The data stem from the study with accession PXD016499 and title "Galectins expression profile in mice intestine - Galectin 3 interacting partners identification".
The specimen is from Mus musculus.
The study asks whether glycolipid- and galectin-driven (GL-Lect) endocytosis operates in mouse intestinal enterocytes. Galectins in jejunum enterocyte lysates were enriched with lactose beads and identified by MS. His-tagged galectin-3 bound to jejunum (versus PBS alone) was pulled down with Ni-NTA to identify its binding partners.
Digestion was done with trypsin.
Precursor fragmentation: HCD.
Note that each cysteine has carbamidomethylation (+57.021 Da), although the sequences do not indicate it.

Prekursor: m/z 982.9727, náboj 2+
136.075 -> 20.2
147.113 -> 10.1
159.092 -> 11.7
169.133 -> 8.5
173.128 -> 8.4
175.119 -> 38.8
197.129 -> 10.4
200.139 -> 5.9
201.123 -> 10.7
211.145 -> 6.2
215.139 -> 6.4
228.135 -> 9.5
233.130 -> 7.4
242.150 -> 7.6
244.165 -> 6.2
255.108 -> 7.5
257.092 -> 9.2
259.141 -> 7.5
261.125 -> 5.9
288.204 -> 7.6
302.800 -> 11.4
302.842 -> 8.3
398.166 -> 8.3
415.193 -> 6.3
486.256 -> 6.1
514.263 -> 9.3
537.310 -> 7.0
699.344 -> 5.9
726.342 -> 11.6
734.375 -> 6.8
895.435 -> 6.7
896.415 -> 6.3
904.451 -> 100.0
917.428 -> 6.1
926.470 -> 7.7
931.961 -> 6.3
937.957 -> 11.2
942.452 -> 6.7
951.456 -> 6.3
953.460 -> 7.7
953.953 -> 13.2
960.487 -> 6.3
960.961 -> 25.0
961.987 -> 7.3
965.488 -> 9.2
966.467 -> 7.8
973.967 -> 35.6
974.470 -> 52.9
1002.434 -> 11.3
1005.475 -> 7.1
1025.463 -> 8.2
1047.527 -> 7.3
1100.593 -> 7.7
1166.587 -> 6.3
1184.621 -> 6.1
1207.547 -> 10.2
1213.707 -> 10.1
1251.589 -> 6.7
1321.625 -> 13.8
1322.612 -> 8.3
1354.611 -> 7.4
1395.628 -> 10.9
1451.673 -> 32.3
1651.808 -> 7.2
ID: [Acetyl]-DRTVPFCSTFAAFFTR (medium)
Matched peaks: 169.13 [internal-VP-CO] | 173.13 [internal-TV-CO] | 175.12 [y1] | 197.13 [internal-VP] | 201.12 [internal-TV] | 259.14 [y2-NH3] | 398.17 [b3-NH3] | 415.19 [b3] | 514.26 [b4] | 726.34 [y12++] | 895.44 [y15-H2O++] | 904.45 [y15++] | 960.49 [y8] | 973.97 [prec-H2O++] | 974.47 [prec-H2O++ 13C] | 1047.53 [y9] | 1207.55 [y10] | 1354.61 [y11] | 1395.63 [b12] | 1451.67 [y12] | 1651.81 [y14]